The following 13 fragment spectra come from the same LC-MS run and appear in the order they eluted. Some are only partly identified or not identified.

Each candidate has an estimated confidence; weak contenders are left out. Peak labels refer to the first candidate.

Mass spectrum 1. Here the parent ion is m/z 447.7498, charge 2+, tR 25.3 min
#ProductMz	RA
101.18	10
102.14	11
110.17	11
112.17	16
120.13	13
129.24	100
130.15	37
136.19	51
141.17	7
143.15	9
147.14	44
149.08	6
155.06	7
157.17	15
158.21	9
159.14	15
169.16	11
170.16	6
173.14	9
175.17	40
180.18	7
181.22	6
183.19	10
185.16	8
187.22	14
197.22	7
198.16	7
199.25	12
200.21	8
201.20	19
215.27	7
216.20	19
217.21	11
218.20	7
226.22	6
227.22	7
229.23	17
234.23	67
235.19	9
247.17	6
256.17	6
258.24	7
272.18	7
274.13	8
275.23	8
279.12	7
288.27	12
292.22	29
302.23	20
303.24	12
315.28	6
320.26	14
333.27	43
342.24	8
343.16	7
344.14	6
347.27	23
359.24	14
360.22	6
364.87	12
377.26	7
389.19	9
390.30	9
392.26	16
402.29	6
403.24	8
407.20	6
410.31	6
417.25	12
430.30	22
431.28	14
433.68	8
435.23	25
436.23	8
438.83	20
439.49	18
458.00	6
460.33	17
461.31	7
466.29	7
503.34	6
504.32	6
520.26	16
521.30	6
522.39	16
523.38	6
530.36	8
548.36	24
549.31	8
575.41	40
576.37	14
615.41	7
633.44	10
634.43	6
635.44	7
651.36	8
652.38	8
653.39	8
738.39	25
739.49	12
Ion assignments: 147.14 (y1), 234.23 (y2), 347.27 (y3), 460.33 (y4), 575.41 (y5), 288.27 (y5^2+), 738.39 (y6), 157.17 (b1), 320.26 (b2), 435.23 (b3), 548.36 (b4), 216.20 (y2-H2O), 302.23 (b2-H2O), 417.25 (b3-H2O), 292.22 (a2), 407.20 (a3), 129.24 (a1 or y1-H2O), 438.83 (parent-H2O^2+), 136.19 (Imm-Y), 436.23 (b3 isotope), 461.31 (y4 isotope), 549.31 (b4 isotope), 576.37 (y5 isotope), 739.49 (y6 isotope)
Rank 1: (+27.99)-KYDIISK
Match confidence: 85%
Other possibilities: K(+27.99)YDIISK [5%]
Too few site-determining ions to place the modification firmly.
Chemical formula: C41H67N9O13
Order taken from the database: none

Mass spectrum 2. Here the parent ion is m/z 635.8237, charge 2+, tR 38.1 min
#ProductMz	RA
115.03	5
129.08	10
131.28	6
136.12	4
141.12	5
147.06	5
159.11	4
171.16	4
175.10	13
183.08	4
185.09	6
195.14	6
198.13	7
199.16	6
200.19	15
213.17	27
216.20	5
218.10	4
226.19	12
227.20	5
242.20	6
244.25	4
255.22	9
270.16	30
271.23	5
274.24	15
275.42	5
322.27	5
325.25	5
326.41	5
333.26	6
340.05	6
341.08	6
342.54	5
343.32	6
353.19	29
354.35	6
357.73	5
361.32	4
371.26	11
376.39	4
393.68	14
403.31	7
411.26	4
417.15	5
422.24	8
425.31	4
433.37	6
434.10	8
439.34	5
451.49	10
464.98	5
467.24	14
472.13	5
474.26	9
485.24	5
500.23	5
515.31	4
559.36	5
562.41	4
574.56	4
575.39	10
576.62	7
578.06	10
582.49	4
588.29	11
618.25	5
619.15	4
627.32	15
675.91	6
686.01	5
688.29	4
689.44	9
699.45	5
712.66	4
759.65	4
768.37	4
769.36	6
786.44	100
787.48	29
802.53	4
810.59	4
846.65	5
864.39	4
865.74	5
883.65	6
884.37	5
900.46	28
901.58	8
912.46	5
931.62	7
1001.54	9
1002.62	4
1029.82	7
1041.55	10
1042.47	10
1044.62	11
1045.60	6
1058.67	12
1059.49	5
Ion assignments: 175.10 (y1), 274.24 (y2), 403.31 (y3), 474.26 (y4), 588.29 (y5), 689.44 (y6), 786.44 (y7), 393.68 (y7^2+), 900.46 (y8), 1001.54 (y9), 1058.67 (y10), 213.17 (b2), 270.16 (b3), 371.26 (b4), 485.24 (b5), 1041.55 (y10-NH3), 195.14 (b2-H2O), 353.19 (b4-H2O), 467.24 (b5-H2O), 185.09 (a2), 242.20 (a3), 343.32 (a4), 354.35 (b4-H2O isotope), 787.48 (y7 isotope), 901.58 (y8 isotope), 1002.62 (y9 isotope), 1059.49 (y10 isotope)
Rank 1: (+27.99)-ALGTNPTNAEVR
Match confidence: 85%
Chemical formula: C52H87N17O20
Order taken from the database: A1-L2

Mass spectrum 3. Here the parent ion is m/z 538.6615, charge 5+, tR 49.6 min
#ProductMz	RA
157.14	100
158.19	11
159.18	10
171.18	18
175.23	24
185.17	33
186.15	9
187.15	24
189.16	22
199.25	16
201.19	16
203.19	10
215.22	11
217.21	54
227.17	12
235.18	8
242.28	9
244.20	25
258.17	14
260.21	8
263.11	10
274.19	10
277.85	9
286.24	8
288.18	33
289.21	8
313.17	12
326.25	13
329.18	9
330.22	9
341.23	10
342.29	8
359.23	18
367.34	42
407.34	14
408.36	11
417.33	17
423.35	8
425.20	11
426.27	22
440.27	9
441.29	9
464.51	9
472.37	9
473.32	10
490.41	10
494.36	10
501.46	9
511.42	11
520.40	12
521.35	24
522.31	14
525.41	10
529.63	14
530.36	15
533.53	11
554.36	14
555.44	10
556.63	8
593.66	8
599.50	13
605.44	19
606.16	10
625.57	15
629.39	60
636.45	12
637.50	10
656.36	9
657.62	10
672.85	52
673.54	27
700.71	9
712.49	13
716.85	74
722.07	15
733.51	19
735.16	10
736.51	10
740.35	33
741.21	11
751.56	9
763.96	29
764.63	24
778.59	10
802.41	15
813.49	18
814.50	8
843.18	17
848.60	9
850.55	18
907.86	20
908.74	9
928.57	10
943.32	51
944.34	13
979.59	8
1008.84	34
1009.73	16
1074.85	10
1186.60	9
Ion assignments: 175.23 (y1), 417.33 (y3), 554.36 (y4), 625.57 (y5), 712.49 (y6), 813.49 (y7), 928.57 (y8), 1186.60 (y10), 722.07 (y12^2+), 778.59 (y13^2+), 843.18 (y14^2+), 943.32 (y16^2+), 629.39 (y16^3+), 1008.84 (y17^2+), 672.85 (y17^3+), 740.35 (y19^3+), 185.17 (b2), 472.37 (b5), 656.36 (b7-H2O), 258.17 (a3), 157.14 (a2 or y1-H2O), 814.50 (y7 isotope)
Rank 1: AITDAAMMAEELKKEQ(+0.98)DTSAHLER
Match confidence: 95%
Chemical formula: C111H185N31O42S2
Order taken from the database: A1-I2, T3-A5, A6-M7, A9-E10, E15-Q16, L22-E23

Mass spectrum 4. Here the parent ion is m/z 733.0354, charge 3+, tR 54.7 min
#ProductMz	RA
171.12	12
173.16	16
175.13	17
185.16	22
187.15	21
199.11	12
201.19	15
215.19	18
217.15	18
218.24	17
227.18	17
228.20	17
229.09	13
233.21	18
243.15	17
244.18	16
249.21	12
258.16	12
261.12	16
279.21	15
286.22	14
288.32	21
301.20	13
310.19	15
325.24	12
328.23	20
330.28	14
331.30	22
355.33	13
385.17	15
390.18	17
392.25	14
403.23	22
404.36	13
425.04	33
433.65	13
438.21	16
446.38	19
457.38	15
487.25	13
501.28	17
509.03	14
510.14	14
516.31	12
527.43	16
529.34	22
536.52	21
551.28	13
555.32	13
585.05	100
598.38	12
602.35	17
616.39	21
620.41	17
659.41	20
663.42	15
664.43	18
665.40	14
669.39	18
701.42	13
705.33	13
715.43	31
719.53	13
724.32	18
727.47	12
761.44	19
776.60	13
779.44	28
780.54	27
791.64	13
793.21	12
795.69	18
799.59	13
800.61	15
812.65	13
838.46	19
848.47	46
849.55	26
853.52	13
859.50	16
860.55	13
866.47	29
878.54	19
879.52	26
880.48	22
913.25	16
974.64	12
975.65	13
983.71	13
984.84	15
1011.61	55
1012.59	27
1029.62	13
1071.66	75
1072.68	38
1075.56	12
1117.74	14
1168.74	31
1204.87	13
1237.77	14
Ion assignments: -
Rank 1: no confident match

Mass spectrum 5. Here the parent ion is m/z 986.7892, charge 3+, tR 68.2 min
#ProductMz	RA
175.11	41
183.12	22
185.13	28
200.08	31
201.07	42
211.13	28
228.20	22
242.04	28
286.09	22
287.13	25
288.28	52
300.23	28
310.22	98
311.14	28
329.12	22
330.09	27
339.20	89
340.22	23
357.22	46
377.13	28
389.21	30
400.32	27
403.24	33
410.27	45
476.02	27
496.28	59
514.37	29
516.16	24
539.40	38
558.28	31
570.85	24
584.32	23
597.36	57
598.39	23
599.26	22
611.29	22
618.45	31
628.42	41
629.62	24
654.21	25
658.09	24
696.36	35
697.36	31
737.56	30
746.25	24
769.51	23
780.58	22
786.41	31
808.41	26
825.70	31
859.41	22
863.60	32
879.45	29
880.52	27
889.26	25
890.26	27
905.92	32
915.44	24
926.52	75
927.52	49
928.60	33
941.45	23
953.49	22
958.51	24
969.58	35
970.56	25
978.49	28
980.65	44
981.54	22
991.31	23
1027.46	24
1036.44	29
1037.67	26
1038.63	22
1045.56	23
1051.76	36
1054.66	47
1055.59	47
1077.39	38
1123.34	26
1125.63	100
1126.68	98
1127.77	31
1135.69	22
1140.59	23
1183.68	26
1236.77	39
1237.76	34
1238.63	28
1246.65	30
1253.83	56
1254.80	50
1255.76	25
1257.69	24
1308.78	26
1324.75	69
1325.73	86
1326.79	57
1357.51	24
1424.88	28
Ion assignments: 310.22 (y2), 496.28 (y3), 597.36 (y4), 696.36 (y5), 926.52 (y7), 1054.66 (y8), 1125.63 (y9), 1325.73 (y11), 1424.88 (y12), 357.22 (b3), 628.42 (b6), 786.41 (b8), 1045.56 (b11), 211.13 (b2-H2O), 339.20 (b3-H2O), 410.27 (b4-H2O), 611.29 (b6-NH3), 1027.46 (b11-H2O), 1140.59 (b12-H2O), 400.32 (a4), 808.41 (y6-NH3 or b16-H2O^2+), 598.39 (y4 isotope), 927.52 (y7 isotope), 1326.79 (y11 isotope)
Rank 1: EVQAEAGTSATLSC(+57.02)EVAQ(+0.98)AQTEVTWYK
Match confidence: 45%
Other possibilities: EVQAEAGTSATLSC(+57.02)EVAQAQ(+0.98)TEVTWYK [30%]; EVQAEAGTSATLSC(+57.02)EVAQAQTEVTWYK via the M+1 peak [15%]

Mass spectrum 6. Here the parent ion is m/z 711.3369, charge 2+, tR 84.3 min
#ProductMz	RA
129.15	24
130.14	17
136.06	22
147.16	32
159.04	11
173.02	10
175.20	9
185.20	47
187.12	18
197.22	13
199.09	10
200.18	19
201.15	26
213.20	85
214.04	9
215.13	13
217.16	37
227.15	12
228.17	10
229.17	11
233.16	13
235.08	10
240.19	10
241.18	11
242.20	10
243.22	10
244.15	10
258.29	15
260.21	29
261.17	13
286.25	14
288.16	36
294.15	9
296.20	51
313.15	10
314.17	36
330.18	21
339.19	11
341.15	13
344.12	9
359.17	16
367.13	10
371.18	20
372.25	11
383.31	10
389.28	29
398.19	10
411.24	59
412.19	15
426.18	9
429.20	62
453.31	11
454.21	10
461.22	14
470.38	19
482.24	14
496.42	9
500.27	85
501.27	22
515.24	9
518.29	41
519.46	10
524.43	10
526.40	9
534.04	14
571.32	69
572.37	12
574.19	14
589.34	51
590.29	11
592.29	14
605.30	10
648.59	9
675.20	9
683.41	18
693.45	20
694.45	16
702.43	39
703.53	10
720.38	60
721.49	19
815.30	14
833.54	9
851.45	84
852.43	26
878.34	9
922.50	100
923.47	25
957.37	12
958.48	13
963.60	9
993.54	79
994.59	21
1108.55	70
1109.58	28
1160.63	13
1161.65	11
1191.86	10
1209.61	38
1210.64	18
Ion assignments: 147.16 (y1), 260.21 (y2), 389.28 (y3), 518.29 (y4), 589.34 (y5), 720.38 (y6), 851.45 (y7), 922.50 (y8), 993.54 (y9), 1108.55 (y10), 1209.61 (y11), 605.30 (y11^2+), 213.20 (b2), 314.17 (b3), 429.20 (b4), 500.27 (b5), 571.32 (b6), 129.15 (y1-H2O), 296.20 (b3-H2O), 411.24 (b4-H2O), 482.24 (b5-H2O), 185.20 (a2), 286.25 (a3), 833.54 (b8 or y7-H2O), 412.19 (b4-H2O isotope), 519.46 (y4 isotope), 590.29 (y5 isotope), 721.49 (y6 isotope), 852.43 (y7 isotope), 923.47 (y8 isotope), 994.59 (y9 isotope), 1109.58 (y10 isotope), 1210.64 (y11 isotope)
Rank 1: (+27.99)-AITDAAMMAEELK
Match confidence: 90%
Chemical formula: C59H100N14O22S2
Order taken from the database: A1-I2

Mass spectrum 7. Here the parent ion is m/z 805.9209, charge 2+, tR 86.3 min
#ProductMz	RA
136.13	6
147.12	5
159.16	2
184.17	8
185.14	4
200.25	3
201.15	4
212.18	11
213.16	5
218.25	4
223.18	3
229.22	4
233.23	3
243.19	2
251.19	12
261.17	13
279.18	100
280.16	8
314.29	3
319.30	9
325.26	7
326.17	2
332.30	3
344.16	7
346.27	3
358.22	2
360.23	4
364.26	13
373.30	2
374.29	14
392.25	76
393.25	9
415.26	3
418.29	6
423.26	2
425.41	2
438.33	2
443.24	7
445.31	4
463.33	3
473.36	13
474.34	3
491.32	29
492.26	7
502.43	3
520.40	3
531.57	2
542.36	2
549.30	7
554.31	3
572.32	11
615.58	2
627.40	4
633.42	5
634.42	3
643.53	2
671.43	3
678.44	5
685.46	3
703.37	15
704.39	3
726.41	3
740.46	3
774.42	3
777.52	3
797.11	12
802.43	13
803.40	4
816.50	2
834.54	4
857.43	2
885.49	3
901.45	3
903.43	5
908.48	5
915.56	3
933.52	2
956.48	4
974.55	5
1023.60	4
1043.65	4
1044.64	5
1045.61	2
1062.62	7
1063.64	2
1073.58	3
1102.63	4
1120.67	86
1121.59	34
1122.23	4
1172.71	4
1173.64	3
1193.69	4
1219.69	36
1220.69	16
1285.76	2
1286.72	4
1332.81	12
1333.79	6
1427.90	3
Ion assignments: 147.12 (y1), 218.25 (y2), 319.30 (y3), 418.29 (y4), 549.30 (y5), 678.44 (y6), 777.52 (y7), 908.48 (y8), 1023.60 (y9), 1120.67 (y10), 1219.69 (y11), 1332.81 (y12), 279.18 (b2), 392.25 (b3), 491.32 (b4), 703.37 (b6), 834.54 (b7), 933.52 (b8), 1062.62 (b9), 1193.69 (b10), 200.25 (y2-H2O), 201.15 (y2-NH3), 1102.63 (y10-H2O), 261.17 (b2-H2O), 374.29 (b3-H2O), 473.36 (b4-H2O), 685.46 (b6-H2O), 816.50 (b7-H2O), 915.56 (b8-H2O), 1044.64 (b9-H2O), 251.19 (a2), 364.26 (a3), 463.33 (a4), 797.11 (parent-H2O^2+), 393.25 (b3 isotope), 474.34 (b4-H2O isotope), 492.26 (b4 isotope), 704.39 (b6 isotope), 1045.61 (b9-H2O isotope), 1063.64 (b9 isotope), 1121.59 (y10 isotope), 1220.69 (y11 isotope), 1333.79 (y12 isotope)
Rank 1: (+27.99)-IHIVPDMVEMVTAK
Match confidence: 85%
Chemical formula: C71H119N17O21S2
Order taken from the database: I1-H2

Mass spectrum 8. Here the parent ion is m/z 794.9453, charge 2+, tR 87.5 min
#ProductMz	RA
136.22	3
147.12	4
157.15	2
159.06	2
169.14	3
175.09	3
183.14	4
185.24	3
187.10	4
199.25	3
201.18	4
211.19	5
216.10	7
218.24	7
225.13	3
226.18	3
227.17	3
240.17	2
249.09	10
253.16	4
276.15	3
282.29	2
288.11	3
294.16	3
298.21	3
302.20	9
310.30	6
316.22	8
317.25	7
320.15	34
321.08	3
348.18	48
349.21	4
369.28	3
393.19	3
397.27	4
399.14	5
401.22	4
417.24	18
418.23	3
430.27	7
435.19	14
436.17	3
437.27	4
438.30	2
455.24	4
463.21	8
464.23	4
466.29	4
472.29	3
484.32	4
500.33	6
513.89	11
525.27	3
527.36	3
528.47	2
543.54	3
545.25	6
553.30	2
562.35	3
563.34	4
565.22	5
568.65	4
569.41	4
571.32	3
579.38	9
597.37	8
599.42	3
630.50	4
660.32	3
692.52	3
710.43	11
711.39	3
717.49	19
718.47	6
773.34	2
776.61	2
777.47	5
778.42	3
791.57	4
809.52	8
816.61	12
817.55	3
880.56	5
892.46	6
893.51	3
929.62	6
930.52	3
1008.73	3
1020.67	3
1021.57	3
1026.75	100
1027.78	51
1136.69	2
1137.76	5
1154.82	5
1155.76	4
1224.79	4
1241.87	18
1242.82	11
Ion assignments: 147.12 (y1), 218.24 (y2), 317.25 (y3), 430.27 (y4), 543.54 (y5), 630.50 (y6), 717.49 (y7), 816.61 (y8), 929.62 (y9), 1026.75 (y10), 513.89 (y10^2+), 1154.82 (y11), 1241.87 (y12), 249.09 (b2), 348.18 (b3), 435.19 (b4), 563.34 (b5), 660.32 (b6), 773.34 (b7), 201.18 (y2-NH3), 1008.73 (y10-H2O), 1136.69 (y11-H2O), 1137.76 (y11-NH3), 1224.79 (y12-NH3), 417.24 (b4-H2O), 545.25 (b5-H2O), 320.15 (a3), 436.17 (b4 isotope), 718.47 (y7 isotope), 817.55 (y8 isotope), 930.52 (y9 isotope), 1027.78 (y10 isotope), 1155.76 (y11 isotope), 1242.82 (y12 isotope)
Rank 1: (+27.99)-YGVSQPLVSSIIVAK
Match confidence: 90%
Chemical formula: C73H121N17O22
Order taken from the database: Y1-G2

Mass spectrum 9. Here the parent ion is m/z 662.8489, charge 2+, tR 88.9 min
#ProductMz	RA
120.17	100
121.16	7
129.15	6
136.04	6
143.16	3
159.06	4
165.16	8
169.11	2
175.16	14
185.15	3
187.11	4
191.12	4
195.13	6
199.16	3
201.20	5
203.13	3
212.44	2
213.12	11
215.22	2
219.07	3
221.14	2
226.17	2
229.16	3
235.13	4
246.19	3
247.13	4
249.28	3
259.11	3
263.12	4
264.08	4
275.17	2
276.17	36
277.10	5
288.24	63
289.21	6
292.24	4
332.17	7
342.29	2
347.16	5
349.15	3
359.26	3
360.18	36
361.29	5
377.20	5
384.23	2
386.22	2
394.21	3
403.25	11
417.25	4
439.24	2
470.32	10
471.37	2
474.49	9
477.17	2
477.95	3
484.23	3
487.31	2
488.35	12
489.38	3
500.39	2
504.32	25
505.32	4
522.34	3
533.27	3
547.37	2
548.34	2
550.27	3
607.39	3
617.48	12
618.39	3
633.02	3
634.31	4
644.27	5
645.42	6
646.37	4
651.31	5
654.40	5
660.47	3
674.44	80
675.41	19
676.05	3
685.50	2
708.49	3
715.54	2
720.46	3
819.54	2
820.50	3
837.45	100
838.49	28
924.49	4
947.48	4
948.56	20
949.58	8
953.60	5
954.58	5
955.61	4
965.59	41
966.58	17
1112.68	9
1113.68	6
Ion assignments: 175.16 (y1), 288.24 (y2), 403.25 (y3), 504.32 (y4), 617.48 (y5), 674.44 (y6), 837.45 (y7), 965.59 (y8), 1112.68 (y9), 213.12 (b2), 360.18 (b3), 488.35 (b4), 651.31 (b5), 708.49 (b6), 386.22 (y3-NH3), 487.31 (y4-NH3), 819.54 (y7-H2O), 820.50 (y7-NH3), 947.48 (y8-H2O), 948.56 (y8-NH3), 474.49 (y8-H2O^2+), 195.13 (b2-H2O), 342.29 (b3-H2O), 470.32 (b4-H2O), 634.31 (b5-NH3), 185.15 (a2), 332.17 (a3), 120.17 (Imm-F), 136.04 (Imm-Y), 361.29 (b3 isotope), 489.38 (b4 isotope), 505.32 (y4 isotope), 618.39 (y5 isotope), 675.41 (y6 isotope), 838.49 (y7 isotope), 949.58 (y8-NH3 isotope), 966.58 (y8 isotope), 1113.68 (y9 isotope)
Rank 1: (+27.99)-IAFQYGITDLR
Match confidence: 85%
Chemical formula: C61H93N15O18
Order taken from the database: I1-A2

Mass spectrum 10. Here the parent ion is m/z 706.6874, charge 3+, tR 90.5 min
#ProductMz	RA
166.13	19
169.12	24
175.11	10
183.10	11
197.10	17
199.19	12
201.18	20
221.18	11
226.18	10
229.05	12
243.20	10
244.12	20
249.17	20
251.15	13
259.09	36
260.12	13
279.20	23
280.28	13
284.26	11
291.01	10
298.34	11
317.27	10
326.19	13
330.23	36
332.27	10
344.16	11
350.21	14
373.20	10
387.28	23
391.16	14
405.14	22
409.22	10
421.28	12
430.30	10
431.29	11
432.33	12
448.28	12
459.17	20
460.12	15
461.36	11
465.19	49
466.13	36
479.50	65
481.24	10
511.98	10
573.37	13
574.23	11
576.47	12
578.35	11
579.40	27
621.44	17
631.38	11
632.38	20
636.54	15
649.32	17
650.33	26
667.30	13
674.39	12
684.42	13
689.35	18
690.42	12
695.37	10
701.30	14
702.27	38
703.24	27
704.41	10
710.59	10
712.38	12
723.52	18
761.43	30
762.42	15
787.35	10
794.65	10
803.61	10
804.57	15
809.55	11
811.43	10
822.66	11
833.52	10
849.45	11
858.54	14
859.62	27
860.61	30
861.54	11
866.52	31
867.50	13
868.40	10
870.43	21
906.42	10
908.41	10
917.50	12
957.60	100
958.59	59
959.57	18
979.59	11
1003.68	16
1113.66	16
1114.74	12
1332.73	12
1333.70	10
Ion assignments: 317.27 (y3), 432.33 (y4), 632.38 (y6), 761.43 (y7), 860.61 (y8), 957.60 (y9), 479.50 (y9^2+), 1113.66 (y11), 259.09 (b2), 330.23 (b3), 459.17 (b4), 702.27 (b6), 849.45 (b7), 906.42 (b8), 794.65 (b15^2+), 762.42 (y7 isotope), 861.54 (y8 isotope), 958.59 (y9 isotope), 1114.74 (y11 isotope)
Rank 1: (+27.99)-VMAENEFGVGVPVETVDAVK
Match confidence: 90%
Chemical formula: C93H148N22O32S
Order taken from the database: V1-M2, N5-E6, G10-V11, A18-K20

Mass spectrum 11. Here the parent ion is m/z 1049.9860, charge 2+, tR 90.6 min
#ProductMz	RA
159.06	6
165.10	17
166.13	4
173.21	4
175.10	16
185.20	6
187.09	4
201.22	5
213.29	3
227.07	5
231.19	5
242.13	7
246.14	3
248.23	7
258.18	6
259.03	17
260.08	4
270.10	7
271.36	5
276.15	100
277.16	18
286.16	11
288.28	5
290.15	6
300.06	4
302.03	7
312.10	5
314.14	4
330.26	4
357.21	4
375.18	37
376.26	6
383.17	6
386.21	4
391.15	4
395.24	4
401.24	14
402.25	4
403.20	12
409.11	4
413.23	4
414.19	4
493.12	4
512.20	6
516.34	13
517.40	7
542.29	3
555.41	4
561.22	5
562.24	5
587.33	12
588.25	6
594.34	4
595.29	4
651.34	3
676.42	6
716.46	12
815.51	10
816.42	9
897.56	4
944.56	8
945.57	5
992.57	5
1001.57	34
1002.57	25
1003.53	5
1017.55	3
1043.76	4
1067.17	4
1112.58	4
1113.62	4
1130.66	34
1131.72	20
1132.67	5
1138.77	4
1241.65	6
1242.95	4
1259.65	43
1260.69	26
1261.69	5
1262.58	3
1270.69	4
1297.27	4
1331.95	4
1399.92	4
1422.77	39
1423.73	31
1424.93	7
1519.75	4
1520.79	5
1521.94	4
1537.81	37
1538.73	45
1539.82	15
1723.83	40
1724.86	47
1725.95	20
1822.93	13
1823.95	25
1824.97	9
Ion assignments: 175.10 (y1), 290.15 (y2), 403.20 (y3), 516.34 (y4), 587.33 (y5), 716.46 (y6), 815.51 (y7), 944.56 (y8), 1001.57 (y9), 1130.66 (y10), 1259.65 (y11), 1422.77 (y12), 1537.81 (y13), 1723.83 (y14), 1822.93 (y15), 276.15 (b2), 375.18 (b3), 561.22 (b4), 676.42 (b5), 386.21 (y3-NH3), 1112.58 (y10-H2O), 1241.65 (y11-H2O), 1519.75 (y13-H2O), 1520.79 (y13-NH3), 258.18 (b2-H2O), 259.03 (b2-NH3), 357.21 (b3-H2O), 248.23 (a2), 159.06 (Imm-W), 376.26 (b3 isotope), 588.25 (y5 isotope), 945.57 (y8 isotope), 1002.57 (y9 isotope), 1131.72 (y10 isotope), 1260.69 (y11 isotope), 1423.73 (y12 isotope), 1521.94 (y13-NH3 isotope), 1724.86 (y14 isotope)
Rank 1: FQVWDYEEGEVEALLDR via the M+1 peak
Match confidence: 80%
Other possibilities: FQ(+0.98)VWDYEEGEVEALLDR [5%]

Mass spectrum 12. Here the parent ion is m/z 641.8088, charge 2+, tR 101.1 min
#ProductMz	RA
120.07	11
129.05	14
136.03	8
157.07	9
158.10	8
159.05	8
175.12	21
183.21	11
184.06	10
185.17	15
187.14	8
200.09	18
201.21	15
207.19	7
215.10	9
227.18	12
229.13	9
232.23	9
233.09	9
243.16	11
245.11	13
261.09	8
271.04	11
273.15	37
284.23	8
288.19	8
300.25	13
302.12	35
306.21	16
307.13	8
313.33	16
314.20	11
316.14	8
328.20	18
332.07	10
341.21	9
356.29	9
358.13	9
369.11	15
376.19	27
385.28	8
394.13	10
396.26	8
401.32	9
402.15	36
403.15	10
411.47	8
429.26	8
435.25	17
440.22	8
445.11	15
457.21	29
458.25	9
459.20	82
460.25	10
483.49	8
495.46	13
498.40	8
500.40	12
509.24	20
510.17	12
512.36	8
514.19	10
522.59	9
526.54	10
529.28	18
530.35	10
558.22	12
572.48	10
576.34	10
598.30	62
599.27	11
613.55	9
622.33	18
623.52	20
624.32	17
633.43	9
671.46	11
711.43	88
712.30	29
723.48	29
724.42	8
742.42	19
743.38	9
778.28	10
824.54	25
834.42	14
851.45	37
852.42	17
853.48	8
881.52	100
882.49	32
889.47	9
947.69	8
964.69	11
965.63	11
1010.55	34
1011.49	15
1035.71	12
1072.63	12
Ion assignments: 175.12 (y1), 306.21 (y2), 435.25 (y3), 598.30 (y4), 711.43 (y5), 824.54 (y6), 881.52 (y7), 1010.55 (y8), 273.15 (b2), 402.15 (b3), 459.20 (b4), 288.19 (y2-H2O), 385.28 (b3-NH3), 245.11 (a2), 136.03 (Imm-Y), 403.15 (b3 isotope), 460.25 (b4 isotope), 599.27 (y4 isotope), 712.30 (y5 isotope), 882.49 (y7 isotope), 1011.49 (y8 isotope)
Rank 1: (+27.99)-MIEGILYEMR
Match confidence: 85%
Chemical formula: C56H91N13O17S2
Order taken from the database: M1-I2

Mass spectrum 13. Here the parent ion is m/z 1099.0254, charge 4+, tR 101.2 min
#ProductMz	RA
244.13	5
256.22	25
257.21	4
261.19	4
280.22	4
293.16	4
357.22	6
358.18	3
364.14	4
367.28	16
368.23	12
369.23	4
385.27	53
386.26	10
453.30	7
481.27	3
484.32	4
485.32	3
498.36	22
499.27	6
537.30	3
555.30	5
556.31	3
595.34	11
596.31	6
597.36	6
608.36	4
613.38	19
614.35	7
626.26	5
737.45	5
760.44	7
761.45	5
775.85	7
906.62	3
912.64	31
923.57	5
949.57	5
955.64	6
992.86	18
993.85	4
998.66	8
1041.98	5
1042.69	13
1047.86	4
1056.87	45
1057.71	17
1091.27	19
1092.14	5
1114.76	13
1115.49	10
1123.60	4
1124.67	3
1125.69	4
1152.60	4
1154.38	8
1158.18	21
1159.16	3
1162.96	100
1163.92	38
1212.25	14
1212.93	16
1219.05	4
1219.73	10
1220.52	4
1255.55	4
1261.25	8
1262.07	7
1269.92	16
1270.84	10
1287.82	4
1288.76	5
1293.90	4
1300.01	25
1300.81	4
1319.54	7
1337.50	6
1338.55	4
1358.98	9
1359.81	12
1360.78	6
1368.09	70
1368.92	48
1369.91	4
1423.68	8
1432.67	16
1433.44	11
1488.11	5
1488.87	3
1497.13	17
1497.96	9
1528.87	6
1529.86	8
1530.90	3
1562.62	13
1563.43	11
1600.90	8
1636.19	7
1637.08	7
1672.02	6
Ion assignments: 1056.87 (y17^2+), 1162.96 (y19^2+), 1269.92 (y21^2+), 1319.54 (y22^2+), 1368.09 (y23^2+), 1432.67 (y24^2+), 1497.13 (y25^2+), 1562.62 (y26^2+), 1091.27 (y27^3+), 1212.25 (y30^3+), 256.22 (b2), 385.27 (b3), 498.36 (b4), 613.38 (b5), 760.44 (b6), 923.57 (b7), 1123.60 (b9), 1358.98 (y23-H2O^2+), 367.28 (b3-H2O), 481.27 (b4-NH3), 595.34 (b5-H2O), 357.22 (a3), 992.86 (y16^2+ or y25-NH3^3+), 386.26 (b3 isotope), 499.27 (b4 isotope), 614.35 (b5 isotope)
Rank 1: (+27.99)-LNEIDFYEAFMEEPVTIPDKPNSEEEIVNFVEEHRR
Match confidence: 80%

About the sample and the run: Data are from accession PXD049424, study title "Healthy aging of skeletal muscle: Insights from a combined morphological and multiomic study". The specimen is from Homo sapiens. Cryosections lysed in SDS buffer with sonication, reduced (TCEP), alkylated (IAA), S-Trap trypsin digestion; nano-LC C18 120 min gradient, DIA acquisition on Orbitrap with iRT standards; MaxQuant library-based LFQ. The sample: material: skeletal muscle biopsy; clinical group: healthy (no neuromuscular disorder); extract: whole tissue protein lysate, tryptic digest. The digest was prepared with trypsin. Instrument = Orbitrap Fusion Lumos; fragmentation = HCD. Fragment tolerance: 0.5 m/z.